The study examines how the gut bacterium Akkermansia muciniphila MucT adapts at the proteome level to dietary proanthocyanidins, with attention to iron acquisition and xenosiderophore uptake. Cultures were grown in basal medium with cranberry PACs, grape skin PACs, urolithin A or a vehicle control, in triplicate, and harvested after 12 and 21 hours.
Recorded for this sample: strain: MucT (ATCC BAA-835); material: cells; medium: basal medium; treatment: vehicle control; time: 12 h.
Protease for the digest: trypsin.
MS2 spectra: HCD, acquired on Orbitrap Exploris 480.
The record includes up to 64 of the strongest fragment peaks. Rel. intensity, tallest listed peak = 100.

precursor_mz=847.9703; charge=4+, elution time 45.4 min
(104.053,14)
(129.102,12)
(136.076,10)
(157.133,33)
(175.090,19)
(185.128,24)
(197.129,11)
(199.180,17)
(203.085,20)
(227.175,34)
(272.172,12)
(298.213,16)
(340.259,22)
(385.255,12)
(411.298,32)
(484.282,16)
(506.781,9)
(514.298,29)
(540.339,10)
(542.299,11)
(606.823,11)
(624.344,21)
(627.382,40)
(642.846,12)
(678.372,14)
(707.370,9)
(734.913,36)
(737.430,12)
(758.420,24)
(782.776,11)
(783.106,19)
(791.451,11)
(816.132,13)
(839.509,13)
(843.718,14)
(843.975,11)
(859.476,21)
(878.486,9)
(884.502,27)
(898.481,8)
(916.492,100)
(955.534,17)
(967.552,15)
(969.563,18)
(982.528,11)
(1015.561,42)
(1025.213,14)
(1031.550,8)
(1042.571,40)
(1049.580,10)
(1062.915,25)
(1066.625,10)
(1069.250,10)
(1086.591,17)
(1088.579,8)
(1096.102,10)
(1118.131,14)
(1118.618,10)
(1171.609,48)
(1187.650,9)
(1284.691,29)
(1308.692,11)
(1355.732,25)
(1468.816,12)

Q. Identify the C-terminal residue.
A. It is arginine (R).

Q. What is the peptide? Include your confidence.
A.
  AIIDKVAQQVFEEKGVKVDYLVGTMIEIPR (prob. 0.99)

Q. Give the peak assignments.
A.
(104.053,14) imm. M
(129.102,12) none
(136.076,10) imm. Y
(157.133,33) a2
(175.090,19) none
(185.128,24) b2
(197.129,11) none
(199.180,17) none
(203.085,20) none
(227.175,34) none
(272.172,12) y2
(298.213,16) b3
(340.259,22) none
(385.255,12) y3
(411.298,32) none
(484.282,16) b9^2+
(506.781,9) none
(514.298,29) y4
(540.339,10) none
(542.299,11) none
(606.823,11) none
(624.344,21) none
(627.382,40) y5
(642.846,12) none
(678.372,14) none
(707.370,9) none
(734.913,36) none
(737.430,12) none
(758.420,24) y6
(782.776,11) none
(783.106,19) none
(791.451,11) none
(816.132,13) none
(839.509,13) none
(843.718,14) precursor-17^4+
(843.975,11) precursor-17^4+ isotope
(859.476,21) y7
(878.486,9) b16^2+
(884.502,27) none
(898.481,8) y8-18
(916.492,100) y8
(955.534,17) none
(967.552,15) b9
(969.563,18) none
(982.528,11) none
(1015.561,42) y9
(1025.213,14) none
(1031.550,8) none
(1042.571,40) none
(1049.580,10) b19^2+
(1062.915,25) none
(1066.625,10) b10
(1069.250,10) none
(1086.591,17) none
(1088.579,8) y19^2+
(1096.102,10) none
(1118.131,14) none
(1118.618,10) none
(1171.609,48) none
(1187.650,9) b21^2+
(1284.691,29) none
(1308.692,11) none
(1355.732,25) none
(1468.816,12) none
Probably co-isolated: ILLALESAFLSAYRK [z=2] - b2 at 227.175, b3 at 340.259, b4 at 411.298, y5 at 624.344, y6 at 737.430, y7 at 884.502, y8 at 955.534, y9 at 1042.571, y10 at 1171.609, y11 at 1284.691, y12 at 1355.732, y13 at 1468.816